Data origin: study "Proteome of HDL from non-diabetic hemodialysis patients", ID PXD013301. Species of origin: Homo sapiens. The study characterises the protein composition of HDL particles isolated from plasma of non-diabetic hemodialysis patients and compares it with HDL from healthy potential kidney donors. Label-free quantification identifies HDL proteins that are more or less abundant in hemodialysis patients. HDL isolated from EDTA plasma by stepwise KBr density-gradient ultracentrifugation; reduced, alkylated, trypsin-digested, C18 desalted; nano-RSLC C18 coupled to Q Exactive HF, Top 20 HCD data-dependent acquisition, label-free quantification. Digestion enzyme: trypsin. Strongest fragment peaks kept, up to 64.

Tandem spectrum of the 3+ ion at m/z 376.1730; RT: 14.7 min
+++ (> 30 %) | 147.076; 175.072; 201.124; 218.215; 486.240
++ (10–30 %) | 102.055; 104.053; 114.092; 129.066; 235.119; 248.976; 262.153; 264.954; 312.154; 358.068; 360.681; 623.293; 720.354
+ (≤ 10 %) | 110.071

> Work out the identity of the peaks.
104.05 [imm M], 110.07 [imm H], 147.08 [a2], 175.07 [b2], 235.12 [int PH], 262.15 [y2], 312.15 [y5++], 360.68 [y6++], 486.24 [y4], 623.29 [y5], 720.35 [y6]

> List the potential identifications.
SSMTPHSHSR
Probability: 0.99

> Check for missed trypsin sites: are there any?
Count: 0.